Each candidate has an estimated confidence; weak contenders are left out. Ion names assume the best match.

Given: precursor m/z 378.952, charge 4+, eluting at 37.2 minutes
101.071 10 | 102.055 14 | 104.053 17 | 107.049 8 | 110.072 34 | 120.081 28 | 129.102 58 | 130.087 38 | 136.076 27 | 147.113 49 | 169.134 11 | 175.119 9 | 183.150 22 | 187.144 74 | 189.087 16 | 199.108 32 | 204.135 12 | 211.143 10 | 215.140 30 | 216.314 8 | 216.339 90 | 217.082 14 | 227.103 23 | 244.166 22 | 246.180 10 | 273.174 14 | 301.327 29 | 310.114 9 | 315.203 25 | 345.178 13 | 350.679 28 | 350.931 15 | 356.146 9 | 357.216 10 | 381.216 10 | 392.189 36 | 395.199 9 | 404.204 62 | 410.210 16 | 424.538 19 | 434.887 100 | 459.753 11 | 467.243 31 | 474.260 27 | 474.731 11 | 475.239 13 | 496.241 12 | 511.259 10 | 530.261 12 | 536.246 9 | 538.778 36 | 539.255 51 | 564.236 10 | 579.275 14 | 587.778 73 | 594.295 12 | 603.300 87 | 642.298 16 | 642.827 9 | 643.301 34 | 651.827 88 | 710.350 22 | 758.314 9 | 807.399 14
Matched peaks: 434.887 is y_10^3+; 651.827 is y_10^2+; 603.300 is y_9^2+; 129.102 is y_1-H2O; 147.113 is y_1; 130.087 is y_1-NH3; 538.778 is y_8^2+; 467.243 is y_11^3+; 350.679 is y_11^4+; 474.260 is y_7^2+; 183.150 is a_2; 104.053 is M immonium; 350.931 is y_11^4+ isotope; 273.174 is y_4^2+; 102.055 is E immonium; 594.295 is y_9-H2O^2+; 530.261 is y_8-NH3^2+; 211.143 is b_2; 356.146 is internal PEE; 642.827 is y_10-H2O^2+; 758.314 is internal PEEMRD
Proposed sequence: IPPEEMRDLERK - 99%
Calculated monoisotopic mass: 1511.7766 Da | Intensity explained: 41% | Bonds covered: 7 of 11 | Source protein: Cytoplasmic dynein 1 light intermediate chain 2 (Dync1li2, Q6PDL0) | Location: 165-176 | Species: Mus musculus | Observed mass: 1511.779 Da | Residues whose order the peaks leave open: M6-D8, L9-R11

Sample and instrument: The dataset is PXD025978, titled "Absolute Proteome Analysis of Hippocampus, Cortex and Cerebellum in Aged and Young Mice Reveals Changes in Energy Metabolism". This sample is of Mus musculus origin. Peptides were generated by digestion with trypsin. Fragment spectra were generated by HCD and measured on Q Exactive HF.